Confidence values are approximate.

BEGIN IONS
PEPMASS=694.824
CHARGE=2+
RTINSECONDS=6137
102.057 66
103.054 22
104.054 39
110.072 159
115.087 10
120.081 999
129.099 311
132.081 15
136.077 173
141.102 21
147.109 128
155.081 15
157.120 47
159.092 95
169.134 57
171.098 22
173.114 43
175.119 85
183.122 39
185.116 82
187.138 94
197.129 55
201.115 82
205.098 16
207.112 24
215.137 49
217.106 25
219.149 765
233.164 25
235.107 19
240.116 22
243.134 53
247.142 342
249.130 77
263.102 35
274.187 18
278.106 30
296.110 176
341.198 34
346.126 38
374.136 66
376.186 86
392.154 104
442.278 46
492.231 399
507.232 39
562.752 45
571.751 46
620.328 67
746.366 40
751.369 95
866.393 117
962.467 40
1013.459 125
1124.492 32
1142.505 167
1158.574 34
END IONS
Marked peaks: 296.110 = y2+ +C(+45.99)K, 492.231 = y4+ +PV, 620.328 = y5+ +K, 751.369 = y6+ +M, 866.393 = y7+ +D, 1013.459 = y8+ +F, 507.232 = y8++, 1142.505 = y9+ +E, 571.751 = y9++, 247.142 = b2+ +FV, 376.186 = b3+ +E, 1124.492 = y9-H2O+, 562.752 = y9-H2O++, 219.149 = a2+, 169.134 = int PV-CO, 197.129 = int PV, 235.107 = int FD-CO, 263.102 = int FD, 346.126 = int PVC(+45.99), 104.054 = immonium M, 120.081 = immonium F
Potential peptides:
  FVEFDMKPVC(+45.99)K [near certain, 99%]
Modifications: methylthio (MMTS) blocking on C10
Theoretical neutral mass: 1387.6338 Da

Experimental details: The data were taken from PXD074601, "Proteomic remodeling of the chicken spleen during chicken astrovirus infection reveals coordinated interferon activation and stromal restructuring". The sample originates from Gallus gallus. Recorded for this sample: strain: specific-pathogen-free White Leghorn; material: spleen; time: 4 days post-infection. Protease: trypsin. Analysis was carried out on Q Exactive.